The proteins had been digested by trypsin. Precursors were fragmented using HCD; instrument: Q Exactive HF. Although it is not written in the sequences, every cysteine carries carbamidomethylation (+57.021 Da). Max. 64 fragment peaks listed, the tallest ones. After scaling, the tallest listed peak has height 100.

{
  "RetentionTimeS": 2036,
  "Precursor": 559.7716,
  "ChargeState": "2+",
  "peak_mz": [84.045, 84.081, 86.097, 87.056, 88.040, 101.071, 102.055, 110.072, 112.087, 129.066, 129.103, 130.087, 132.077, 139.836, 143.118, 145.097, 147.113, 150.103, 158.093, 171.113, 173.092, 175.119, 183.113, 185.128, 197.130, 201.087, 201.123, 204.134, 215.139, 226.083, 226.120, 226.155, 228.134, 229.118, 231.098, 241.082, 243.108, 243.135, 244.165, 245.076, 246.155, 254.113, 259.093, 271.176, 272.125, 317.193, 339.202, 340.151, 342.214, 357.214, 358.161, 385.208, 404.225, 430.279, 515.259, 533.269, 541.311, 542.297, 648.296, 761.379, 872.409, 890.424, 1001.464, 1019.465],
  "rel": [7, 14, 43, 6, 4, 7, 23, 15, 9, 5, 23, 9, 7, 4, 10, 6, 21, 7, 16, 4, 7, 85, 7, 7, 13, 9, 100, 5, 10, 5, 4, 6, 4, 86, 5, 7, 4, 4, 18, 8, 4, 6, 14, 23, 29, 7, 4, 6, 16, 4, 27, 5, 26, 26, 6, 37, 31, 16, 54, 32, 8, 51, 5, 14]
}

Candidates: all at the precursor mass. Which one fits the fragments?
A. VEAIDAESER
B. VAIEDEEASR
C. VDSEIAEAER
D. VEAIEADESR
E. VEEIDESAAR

E, which is VEEIDESAAR.

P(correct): 0.99
Peak labels: 84.045 E-H2O immonium | 86.097 L/I immonium | 88.040 D immonium | 102.055 E immonium | 112.087 R-NH3 immonium | 158.093 y1-NH3 | 175.119 y1 | 201.123 a2 | 215.139 int. EI-CO | 229.118 b2 | 231.098 int. EE-CO | 241.082 int. EE-H2O | 243.135 int. EI | 245.076 int. DE | 246.155 y2 | 259.093 int. EE | 317.193 y3 | 340.151 b3-H2O | 358.161 b3 | 404.225 y4 | 515.259 y5-H2O | 533.269 y5 | 648.296 y6 | 761.379 y7 | 872.409 y8-H2O | 890.424 y8 | 1019.465 y9